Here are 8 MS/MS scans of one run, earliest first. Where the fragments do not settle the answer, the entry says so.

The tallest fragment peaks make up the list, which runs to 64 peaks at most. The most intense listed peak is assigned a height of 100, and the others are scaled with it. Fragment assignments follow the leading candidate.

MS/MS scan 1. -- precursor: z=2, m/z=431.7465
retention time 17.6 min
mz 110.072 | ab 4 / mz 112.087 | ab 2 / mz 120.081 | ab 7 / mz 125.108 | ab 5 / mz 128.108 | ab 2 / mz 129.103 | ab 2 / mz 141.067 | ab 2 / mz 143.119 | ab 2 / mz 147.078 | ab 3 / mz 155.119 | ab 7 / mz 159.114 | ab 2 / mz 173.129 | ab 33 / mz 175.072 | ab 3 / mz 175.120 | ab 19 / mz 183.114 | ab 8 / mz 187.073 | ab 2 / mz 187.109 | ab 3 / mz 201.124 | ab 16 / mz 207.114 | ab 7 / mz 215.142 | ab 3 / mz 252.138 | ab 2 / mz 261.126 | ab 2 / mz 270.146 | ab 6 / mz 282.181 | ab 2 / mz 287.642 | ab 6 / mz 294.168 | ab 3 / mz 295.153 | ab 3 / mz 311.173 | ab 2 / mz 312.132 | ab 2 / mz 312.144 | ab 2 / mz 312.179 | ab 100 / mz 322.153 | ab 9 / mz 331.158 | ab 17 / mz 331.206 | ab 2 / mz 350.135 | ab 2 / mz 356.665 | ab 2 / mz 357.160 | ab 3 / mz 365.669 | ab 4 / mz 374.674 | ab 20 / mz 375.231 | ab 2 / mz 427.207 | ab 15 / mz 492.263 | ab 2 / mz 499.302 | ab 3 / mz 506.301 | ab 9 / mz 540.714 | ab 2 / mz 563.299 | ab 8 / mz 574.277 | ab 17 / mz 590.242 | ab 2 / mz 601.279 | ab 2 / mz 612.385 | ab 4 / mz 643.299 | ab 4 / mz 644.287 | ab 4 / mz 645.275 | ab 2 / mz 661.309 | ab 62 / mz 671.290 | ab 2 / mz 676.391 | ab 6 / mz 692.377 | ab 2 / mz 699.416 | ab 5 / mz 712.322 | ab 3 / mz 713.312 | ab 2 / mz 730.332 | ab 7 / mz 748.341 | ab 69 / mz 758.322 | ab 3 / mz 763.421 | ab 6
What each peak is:
175.120,y(1) +R
492.263,y(4) +M[Oxidation]IG
563.299,y(5) +A
676.391,y(6) +L
763.421,y(7) +S
187.109,b(2) +VS
499.302,y(5)-CH4SO
612.385,y(6)-CH4SO
699.416,y(7)-CH4SO
282.181,b(3)-H2O
159.114,a(2)
112.087,immonium R-NH3
Suggested sequence: VSLAM[Oxidation]IGR
Est. probability: 90%
Runners-up: none
Mods: oxidation on M5 | Elemental formula: C36H67N11O11S | Backbone bonds with an ion: 5 of 7 | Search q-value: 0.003 | Protein: Mitochondrial-processing peptidase subunit beta (DEACI_0968, A0A8S0W9E5)

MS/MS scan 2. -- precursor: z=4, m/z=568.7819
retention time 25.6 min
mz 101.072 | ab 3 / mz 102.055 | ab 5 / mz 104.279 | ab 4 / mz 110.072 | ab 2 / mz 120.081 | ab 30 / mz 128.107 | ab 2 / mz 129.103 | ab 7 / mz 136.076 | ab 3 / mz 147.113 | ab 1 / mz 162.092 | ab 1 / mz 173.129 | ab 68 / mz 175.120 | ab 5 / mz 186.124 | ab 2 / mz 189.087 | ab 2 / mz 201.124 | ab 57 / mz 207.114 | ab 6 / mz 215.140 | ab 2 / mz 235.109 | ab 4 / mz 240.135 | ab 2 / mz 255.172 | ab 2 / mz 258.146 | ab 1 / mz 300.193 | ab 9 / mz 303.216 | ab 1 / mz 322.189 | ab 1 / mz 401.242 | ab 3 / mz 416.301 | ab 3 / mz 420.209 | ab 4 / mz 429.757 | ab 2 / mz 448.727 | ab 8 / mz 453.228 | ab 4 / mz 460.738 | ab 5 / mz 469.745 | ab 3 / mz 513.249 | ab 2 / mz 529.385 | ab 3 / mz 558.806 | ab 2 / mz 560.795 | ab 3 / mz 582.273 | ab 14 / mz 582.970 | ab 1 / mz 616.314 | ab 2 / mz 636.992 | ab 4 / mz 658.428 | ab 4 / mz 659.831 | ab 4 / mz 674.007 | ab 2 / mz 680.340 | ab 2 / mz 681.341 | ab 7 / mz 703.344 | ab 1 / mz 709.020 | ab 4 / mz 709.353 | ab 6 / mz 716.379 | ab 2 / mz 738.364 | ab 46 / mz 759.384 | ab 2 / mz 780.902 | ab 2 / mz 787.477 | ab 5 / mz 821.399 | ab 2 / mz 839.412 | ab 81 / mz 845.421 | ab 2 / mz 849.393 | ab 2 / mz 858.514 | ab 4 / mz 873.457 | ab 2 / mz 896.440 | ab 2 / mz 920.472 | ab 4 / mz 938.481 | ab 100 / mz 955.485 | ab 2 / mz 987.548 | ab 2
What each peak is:
175.120,y(1) +R
303.216,y(2) +K
416.301,y(3) +L
529.385,y(4) +L
658.428,y(5) +E
787.477,y(6) +E
858.514,y(7) +A
429.757,y(7) 2+
987.548,y(8) +E
558.806,y(9) 2+ +E
616.314,y(10) 2+ +D
659.831,y(11) 2+ +S
716.379,y(12) 2+ +I
780.902,y(13) 2+ +E
873.457,y(15) 2+ +GK
636.992,y(16) 3+ +Y
709.020,y(18) 3+ +SE
235.109,b(2) +FS
207.114,a(2)
102.055,immonium E
120.081,immonium F
136.076,immonium Y
709.353,y(18) 3+ iso1
Suggested sequence: FSEYGKEISDEEAEELLKR
Est. probability: 99%
Runners-up: none
Mods: none | Elemental formula: C99H154N24O37 | Backbone bonds with an ion: 17 of 18 | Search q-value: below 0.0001 | Protein: 2-isopropylmalate synthase 2 (DEACI_2848, A0A8S0VXX2)

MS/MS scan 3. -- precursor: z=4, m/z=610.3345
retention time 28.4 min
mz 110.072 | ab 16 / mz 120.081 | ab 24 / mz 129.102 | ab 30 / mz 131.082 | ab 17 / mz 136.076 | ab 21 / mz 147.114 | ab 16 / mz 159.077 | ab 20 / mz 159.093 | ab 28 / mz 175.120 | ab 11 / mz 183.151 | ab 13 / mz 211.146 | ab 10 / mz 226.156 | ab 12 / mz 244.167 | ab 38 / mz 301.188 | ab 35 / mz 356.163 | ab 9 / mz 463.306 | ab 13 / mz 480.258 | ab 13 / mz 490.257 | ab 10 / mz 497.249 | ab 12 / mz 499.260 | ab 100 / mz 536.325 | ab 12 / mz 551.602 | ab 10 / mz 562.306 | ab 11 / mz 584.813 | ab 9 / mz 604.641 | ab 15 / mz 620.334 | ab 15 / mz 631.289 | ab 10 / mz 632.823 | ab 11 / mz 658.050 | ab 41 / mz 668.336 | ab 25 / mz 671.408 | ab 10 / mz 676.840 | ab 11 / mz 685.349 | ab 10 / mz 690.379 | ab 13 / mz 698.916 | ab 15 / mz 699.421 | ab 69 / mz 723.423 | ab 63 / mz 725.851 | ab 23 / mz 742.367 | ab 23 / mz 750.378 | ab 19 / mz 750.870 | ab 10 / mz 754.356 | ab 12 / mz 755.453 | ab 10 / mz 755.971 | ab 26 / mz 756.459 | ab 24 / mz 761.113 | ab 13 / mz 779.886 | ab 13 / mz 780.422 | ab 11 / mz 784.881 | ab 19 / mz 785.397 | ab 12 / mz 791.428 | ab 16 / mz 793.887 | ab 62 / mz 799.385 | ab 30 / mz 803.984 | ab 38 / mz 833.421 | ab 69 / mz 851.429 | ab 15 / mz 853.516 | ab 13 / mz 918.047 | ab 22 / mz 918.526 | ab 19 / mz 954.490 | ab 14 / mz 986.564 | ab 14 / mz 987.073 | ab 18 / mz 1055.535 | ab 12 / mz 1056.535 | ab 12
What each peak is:
147.114,y(1) +K
244.167,y(2) +P
699.421,y(13) 2+
755.971,y(14) 2+ +I
129.102,y(1)-H2O
226.156,y(2)-H2O
803.984,y(15)-NH3 2+
159.093,immonium W
Suggested sequence: GNDATDSGPIIGGGSLWILKNKPK
Est. probability: 60%
Runners-up: something else (confidence 40%)

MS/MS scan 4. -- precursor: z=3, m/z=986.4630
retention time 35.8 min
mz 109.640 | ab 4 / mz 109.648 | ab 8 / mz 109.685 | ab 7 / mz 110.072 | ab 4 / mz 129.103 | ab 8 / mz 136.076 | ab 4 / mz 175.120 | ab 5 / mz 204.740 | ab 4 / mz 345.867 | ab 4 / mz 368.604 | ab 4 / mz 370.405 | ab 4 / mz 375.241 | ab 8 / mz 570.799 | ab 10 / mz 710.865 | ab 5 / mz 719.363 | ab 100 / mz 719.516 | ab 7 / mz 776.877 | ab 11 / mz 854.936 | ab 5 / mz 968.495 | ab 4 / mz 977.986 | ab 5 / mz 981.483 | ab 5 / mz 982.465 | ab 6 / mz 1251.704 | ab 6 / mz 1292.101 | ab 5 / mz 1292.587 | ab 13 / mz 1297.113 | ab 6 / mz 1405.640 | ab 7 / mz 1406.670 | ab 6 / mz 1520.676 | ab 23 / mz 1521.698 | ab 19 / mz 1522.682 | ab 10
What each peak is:
175.120,y(1) +R
375.241,y(3) +LS
570.799,y(9) 2+
719.363,y(12) 2+ +PAE
776.877,y(13) 2+ +D
1405.640,b(11)
1520.676,b(12) +D
1292.101,b(21) 2+
136.076,immonium Y
Suggested sequence: AIYPSYREFYDDPAEFRAFEDLSR
Est. probability: 60%
Runners-up: something else (confidence 40%)

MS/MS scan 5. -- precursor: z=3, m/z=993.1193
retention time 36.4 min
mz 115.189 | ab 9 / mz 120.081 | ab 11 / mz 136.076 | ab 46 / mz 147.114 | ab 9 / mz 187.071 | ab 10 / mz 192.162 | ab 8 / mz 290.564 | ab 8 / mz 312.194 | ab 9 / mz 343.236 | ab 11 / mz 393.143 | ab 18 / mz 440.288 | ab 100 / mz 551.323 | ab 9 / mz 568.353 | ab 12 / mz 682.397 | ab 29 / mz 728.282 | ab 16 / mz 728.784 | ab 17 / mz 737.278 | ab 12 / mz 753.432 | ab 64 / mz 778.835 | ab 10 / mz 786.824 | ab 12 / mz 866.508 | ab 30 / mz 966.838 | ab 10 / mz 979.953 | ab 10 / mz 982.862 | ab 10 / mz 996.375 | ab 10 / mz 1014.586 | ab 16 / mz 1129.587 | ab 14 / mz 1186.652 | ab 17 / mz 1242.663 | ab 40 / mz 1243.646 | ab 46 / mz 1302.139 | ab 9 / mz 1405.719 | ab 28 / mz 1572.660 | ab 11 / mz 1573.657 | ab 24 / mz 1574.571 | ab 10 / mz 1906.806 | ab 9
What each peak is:
147.114,y(1) +K
343.236,y(3) +PV
440.288,y(4) +P
568.353,y(5) +Q
682.397,y(6) +N
753.432,y(7) +A
866.508,y(8) +L
1242.663,y(12)
1405.719,y(13) +Y
187.071,b(2) +GE
737.278,b(13) 2+
1572.660,b(14) +V
786.824,b(14) 2+
551.323,y(5)-NH3
728.282,b(13)-H2O 2+
393.143,YGGD internal
120.081,immonium F
136.076,immonium Y
728.784,b(13)-H2O 2+ iso1
Suggested sequence: GEGDSPWEHFDDTVYGGDFLANQPPVK
Est. probability: 90%
Runners-up: none
Mods: none | Elemental formula: C134H185N33O45 | Backbone bonds with an ion: 11 of 26 | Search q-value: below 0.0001 | Protein: succinate dehydrogenase (DEACI_2530, A0A8S0X5Q6)

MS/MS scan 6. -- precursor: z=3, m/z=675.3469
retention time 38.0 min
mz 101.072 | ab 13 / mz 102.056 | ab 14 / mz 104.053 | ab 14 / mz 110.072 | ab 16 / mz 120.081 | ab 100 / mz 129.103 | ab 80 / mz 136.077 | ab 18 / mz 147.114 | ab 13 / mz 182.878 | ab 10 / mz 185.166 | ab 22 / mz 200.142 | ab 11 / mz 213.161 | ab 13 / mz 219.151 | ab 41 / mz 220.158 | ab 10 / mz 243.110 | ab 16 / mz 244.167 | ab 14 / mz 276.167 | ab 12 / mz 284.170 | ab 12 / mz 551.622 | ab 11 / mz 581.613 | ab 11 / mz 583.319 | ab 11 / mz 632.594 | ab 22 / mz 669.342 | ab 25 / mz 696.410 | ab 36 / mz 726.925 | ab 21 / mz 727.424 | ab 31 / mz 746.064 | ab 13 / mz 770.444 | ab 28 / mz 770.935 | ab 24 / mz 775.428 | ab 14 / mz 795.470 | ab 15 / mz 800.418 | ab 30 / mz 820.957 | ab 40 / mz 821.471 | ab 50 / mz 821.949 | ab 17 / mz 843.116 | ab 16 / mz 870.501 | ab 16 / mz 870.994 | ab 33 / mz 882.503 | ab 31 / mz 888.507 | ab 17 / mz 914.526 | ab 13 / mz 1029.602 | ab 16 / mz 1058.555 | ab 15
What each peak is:
147.114,y(1) +K
284.170,y(2) +H
583.319,y(5) +DLA
696.410,y(6) +L
795.470,y(7) +V
882.503,y(8) +S
129.103,y(1)-H2O
219.151,a(2)
669.342,p-H2O 3+
101.072,immonium Q
102.056,immonium E
110.072,immonium H
120.081,immonium F
Suggested sequence: VFNQFTEEFSVLDLAHK
Est. probability: 90%
Runners-up: none
Mods: none | Elemental formula: C94H138N22O28 | Backbone bonds with an ion: 6 of 16 | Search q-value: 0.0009 | Protein: NAD dependent epimerase/dehydratase family (DEACI_1122, A0A8S0W7B4)

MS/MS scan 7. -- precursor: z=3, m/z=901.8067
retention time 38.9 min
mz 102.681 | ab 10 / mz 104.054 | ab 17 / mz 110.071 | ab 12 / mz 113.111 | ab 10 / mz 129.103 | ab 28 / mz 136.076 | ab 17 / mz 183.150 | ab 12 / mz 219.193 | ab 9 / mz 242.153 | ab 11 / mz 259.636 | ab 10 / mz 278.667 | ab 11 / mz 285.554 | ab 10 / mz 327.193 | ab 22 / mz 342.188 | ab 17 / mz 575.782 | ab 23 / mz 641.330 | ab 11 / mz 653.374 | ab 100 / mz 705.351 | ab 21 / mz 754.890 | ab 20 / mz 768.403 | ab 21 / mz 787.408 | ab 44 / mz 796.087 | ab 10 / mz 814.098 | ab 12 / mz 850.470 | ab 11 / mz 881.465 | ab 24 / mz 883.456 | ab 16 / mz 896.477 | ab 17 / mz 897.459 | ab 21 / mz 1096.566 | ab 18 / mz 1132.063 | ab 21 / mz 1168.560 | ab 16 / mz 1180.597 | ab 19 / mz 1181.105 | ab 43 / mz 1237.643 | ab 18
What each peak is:
278.667,y(6) 2+
653.374,y(7) +P
327.193,y(7) 2+
768.403,y(8) +D
1096.566,y(11) +QSL
1181.105,y(24) 2+
881.465,b(9)
1168.560,b(12) +ESA
641.330,b(13) 2+ +L
705.351,b(14) 2+ +Q
754.890,b(15) 2+ +V
575.782,b(12)-H2O 2+
Suggested sequence: ERGAAPAEVESALQVVQSLDPPGVGAR
Est. probability: 90%
Runners-up: none
Mods: none | Elemental formula: C115H191N35O40 | Backbone bonds with an ion: 10 of 26 | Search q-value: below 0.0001 | Protein: DNA-directed RNA polymerase (DEACI_0314, A0A8S0XUS4)

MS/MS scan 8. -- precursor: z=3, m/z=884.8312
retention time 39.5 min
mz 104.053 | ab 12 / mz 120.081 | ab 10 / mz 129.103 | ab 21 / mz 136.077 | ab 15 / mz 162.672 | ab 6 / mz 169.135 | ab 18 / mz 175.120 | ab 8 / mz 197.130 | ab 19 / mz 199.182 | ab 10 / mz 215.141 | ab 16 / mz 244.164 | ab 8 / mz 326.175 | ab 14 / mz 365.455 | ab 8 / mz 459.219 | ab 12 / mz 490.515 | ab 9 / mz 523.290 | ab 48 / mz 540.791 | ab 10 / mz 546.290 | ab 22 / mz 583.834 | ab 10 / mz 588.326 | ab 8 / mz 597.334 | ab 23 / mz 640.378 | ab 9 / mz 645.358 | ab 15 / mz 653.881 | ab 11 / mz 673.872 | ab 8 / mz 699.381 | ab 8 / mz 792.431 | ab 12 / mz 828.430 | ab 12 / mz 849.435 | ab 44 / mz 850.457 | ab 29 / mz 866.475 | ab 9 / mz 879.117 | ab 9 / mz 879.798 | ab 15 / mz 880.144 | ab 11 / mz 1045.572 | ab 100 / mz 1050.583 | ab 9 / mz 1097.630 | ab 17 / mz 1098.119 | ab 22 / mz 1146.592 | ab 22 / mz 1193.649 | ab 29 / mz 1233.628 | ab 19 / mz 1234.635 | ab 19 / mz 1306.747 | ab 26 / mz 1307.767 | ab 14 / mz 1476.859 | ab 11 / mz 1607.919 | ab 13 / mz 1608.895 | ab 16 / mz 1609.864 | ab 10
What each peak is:
546.290,y(6)
645.358,y(7) +V
792.431,y(8) +F
849.435,y(9) +G
1045.572,y(11) +PV
523.290,y(11) 2+
1233.628,y(13) +GM
673.872,y(14) 2+ +I
1097.630,y(22) 2+
215.141,b(2) +LT
459.219,b(4) +ED
540.791,b(10) 2+
1193.649,b(11) +L
597.334,b(11) 2+
1306.747,b(12) +I
653.881,b(12) 2+
1476.859,b(14) +IG
1607.919,b(15) +M
129.103,y(1)-H2O
197.130,b(2)-H2O
326.175,b(3)-H2O
588.326,b(11)-H2O 2+
104.053,immonium M
120.081,immonium F
1234.635,y(13) iso1
Suggested sequence: LTEDPSLRPALIIGMPVGFVGAAEAK
Est. probability: 90%
Runners-up: none
Mods: none | Elemental formula: C120H198N30O35S | Backbone bonds with an ion: 12 of 25 | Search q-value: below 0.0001 | Protein: Cobyric acid synthase (cobQ, A0A8S0W8L8)

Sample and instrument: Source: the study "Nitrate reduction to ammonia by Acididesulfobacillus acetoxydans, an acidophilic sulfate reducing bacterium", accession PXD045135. Species sampled: Acididesulfobacillus acetoxydans. Experimental condition: strain: DSM 29876; material: cells; medium: anoxic basal medium with glycerol and yeast extract; time: mid-exponential phase; treatment: nitrate as electron acceptor (20 mM nitrate). Proteins were cut into peptides with trypsin. Acquisition: HCD on Orbitrap Exploris 480.